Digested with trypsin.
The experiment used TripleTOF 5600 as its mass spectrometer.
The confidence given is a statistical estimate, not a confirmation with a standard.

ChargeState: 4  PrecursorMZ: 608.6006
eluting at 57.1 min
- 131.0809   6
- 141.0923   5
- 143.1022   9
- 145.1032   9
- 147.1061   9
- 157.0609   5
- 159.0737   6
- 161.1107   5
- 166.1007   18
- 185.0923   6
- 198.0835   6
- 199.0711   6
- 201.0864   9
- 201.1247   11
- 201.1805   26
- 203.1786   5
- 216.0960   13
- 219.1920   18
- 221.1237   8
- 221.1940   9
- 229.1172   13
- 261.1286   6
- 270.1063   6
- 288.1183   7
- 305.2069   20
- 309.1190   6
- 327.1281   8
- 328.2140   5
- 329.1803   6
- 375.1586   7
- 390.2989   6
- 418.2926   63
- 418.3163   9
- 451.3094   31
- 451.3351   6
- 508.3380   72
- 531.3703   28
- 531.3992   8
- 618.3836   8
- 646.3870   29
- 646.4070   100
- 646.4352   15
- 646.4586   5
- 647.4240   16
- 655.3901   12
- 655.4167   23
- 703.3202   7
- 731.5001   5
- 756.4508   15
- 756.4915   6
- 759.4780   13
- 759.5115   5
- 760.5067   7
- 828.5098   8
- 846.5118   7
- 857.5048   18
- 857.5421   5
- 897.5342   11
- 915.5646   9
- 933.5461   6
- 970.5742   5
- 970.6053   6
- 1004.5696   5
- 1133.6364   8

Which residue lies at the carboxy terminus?
Lysine, K.

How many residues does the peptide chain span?
Its length is 17 residues.

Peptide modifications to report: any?
Yes, the peptide has an iTRAQ 8-plex tag on the N-terminus and an iTRAQ 8-plex tag on K17.

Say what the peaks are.
y1 451.31, y2 508.34, y3 655.42, y3++ 328.21, y4 756.45, y5 857.50, y6 970.57, b1 418.29, b2 531.37, b3 646.41, b4 759.48, b5 846.51, b6 933.55, b7 1004.57, b8 1133.64, b5-H2O 828.51, a1 390.30, internal SA-CO 131.08, internal SA 159.07, internal AE 201.09, internal SQ 216.10, internal LD 229.12, internal SAE-H2O 270.11, internal SAE 288.12, internal SQL 329.18

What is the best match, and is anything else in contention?
* [iTRAQ8plex]-LLDISSAESQLLTTFGK[iTRAQ8plex] - 0.99